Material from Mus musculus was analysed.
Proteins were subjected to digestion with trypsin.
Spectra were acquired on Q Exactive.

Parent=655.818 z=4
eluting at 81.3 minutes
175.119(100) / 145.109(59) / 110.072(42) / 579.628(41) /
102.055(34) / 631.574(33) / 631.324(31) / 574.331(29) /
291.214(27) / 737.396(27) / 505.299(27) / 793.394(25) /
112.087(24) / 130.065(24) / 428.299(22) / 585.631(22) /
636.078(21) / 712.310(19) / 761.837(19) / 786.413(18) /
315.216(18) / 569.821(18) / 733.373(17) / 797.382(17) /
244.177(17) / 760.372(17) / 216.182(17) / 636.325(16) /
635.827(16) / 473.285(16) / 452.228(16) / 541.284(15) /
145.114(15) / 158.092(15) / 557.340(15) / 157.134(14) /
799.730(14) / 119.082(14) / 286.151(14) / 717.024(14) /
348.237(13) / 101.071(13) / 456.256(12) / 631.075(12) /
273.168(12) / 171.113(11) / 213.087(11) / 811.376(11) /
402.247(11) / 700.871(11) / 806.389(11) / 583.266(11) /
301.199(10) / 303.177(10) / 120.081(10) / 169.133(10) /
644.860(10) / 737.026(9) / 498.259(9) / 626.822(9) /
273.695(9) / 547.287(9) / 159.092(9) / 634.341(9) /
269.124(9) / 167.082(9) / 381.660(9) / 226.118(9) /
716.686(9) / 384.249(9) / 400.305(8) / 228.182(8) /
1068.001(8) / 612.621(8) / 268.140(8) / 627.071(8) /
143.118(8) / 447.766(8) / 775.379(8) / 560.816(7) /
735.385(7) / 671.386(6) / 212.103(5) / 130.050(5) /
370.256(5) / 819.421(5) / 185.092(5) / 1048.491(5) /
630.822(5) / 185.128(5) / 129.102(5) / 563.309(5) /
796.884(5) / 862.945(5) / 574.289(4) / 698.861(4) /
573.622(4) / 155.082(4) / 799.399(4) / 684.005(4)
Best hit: [+144.1021]-VALENDDRS[+79.9663]EEEK[+144.1021]YTAVQR
Est. probability: 0.99
Lower-ranked matches: none
Theoretical neutral mass: 2619.2421 Da | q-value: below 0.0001 | Source protein: Ataxin-2 (Atxn2, O70305) | Location: 427-445 | Protein's organism: Mus musculus | Precursor neutral mass: 2619.243 Da | Residues whose order the peaks leave open: D7-S9
Annotated peaks: y1 = 175.119, tag ion = 145.109, imm(E) = 102.055, prec-H3PO4^4 isotope = 631.574, prec-H3PO4^4 = 631.324, y5 = 574.331, y6 = 737.396, y7^2 = 505.299, imm(R-NH3) = 112.087, b3 = 428.299, b6 = 786.413, b2 = 315.216, y8^2 = 569.821, y11-H3PO4^2 = 733.373, b1 = 244.177, a1 = 216.182, y4 = 473.285, y1-NH3 = 158.092, b4 = 557.340, y2-NH3 = 286.151, imm(Q) = 101.071, y4-NH3 = 456.256, y3 = 402.247, y2 = 303.177, y9^2 = 634.341, a3 = 400.305, y8-H2O^2 = 560.816, b5 = 671.386, y10^2 = 698.861